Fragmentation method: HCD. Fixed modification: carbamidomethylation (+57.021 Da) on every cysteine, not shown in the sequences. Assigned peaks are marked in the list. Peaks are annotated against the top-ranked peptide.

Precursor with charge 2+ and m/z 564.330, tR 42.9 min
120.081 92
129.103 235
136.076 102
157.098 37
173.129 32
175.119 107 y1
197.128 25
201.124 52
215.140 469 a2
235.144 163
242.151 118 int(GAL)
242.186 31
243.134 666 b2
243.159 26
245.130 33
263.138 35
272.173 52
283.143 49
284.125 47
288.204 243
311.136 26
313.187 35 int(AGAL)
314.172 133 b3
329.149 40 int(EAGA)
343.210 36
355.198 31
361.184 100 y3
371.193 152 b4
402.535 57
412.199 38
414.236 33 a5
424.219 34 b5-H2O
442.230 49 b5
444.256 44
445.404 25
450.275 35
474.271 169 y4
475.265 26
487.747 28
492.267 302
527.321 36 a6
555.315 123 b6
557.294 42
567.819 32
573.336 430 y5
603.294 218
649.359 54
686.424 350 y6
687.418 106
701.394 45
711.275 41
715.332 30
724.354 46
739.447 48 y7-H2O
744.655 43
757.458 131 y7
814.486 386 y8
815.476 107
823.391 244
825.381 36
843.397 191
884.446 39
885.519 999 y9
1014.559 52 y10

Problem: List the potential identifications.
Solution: LEAGALVLADR
Confidence: highly likely, 90%

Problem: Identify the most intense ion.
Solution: Peak at m/z 885.519, assigned y9: the last 9 residues (AGALVLADR), charge 1+.

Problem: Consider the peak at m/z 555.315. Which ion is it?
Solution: The signal at m/z 555.315 is annotated b6: the first 6 residues (LEAGAL), charge 1+.

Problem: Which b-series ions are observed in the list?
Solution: b2, b3, b4, b5 and b6.